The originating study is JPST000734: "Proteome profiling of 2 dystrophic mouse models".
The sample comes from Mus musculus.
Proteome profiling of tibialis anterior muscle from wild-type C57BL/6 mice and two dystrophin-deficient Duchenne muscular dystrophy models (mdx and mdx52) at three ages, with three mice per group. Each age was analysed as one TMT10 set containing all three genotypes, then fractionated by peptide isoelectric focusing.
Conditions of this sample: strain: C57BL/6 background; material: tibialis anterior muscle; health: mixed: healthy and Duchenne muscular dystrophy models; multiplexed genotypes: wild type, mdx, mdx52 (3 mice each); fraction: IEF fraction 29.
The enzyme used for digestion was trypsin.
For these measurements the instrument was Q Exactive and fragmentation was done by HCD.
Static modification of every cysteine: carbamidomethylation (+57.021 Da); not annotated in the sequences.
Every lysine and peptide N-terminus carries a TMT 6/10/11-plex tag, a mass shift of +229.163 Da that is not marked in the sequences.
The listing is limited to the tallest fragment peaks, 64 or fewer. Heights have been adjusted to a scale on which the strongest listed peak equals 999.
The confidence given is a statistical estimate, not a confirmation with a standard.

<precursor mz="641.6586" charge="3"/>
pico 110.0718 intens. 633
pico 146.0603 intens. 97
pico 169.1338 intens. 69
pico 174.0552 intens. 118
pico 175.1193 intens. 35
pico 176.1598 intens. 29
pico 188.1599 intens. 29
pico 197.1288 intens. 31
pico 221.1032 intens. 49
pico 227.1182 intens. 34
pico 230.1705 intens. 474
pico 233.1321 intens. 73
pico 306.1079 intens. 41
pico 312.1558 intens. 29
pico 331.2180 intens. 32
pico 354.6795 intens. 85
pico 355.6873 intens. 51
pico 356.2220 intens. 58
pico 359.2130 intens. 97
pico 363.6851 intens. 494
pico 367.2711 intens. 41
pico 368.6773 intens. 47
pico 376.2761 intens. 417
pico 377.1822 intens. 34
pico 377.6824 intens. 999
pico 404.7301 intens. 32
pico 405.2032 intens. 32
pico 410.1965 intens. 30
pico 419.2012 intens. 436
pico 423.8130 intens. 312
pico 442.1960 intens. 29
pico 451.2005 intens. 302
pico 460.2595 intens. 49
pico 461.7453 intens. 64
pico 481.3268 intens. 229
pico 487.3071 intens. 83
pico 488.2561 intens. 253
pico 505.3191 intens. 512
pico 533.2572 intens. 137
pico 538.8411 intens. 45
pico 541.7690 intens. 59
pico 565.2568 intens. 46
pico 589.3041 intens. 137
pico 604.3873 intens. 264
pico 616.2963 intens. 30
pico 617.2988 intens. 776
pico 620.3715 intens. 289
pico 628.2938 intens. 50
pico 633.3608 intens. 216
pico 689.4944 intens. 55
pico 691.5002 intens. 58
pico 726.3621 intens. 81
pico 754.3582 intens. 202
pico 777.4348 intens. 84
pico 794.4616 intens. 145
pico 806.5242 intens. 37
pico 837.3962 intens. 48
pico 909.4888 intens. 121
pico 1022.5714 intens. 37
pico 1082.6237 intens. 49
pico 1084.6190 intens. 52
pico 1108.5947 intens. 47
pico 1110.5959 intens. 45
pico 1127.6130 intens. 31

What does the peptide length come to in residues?
It contains 11 residues.

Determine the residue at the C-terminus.
The residue is lysine (K).

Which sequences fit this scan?
EEEHM[Oxidation]IDW[Trp->Kynurenin]VEK 0.90

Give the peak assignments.
y1 376.2761, y2 505.3191, y3 604.3873, y4 794.4616, y5 909.4888, y6 1022.5714, b1 359.2130, b2 488.2561, b3 617.2988, b4 754.3582, b4²⁺ 377.6824, b5²⁺ 451.2005, b7²⁺ 565.2568, y2-H2O 487.3071, y4-NH3 777.4348, b4-H2O²⁺ 368.6773, b5-CH4SO 837.3962, b5-H2O²⁺ 442.1960, a1 331.2180, a2 460.2595, a3 589.3041, a4 726.3621, int(DW[Trp->Kynurenin]) 306.1079, imm(H) 110.0718, cleaved tag 230.1705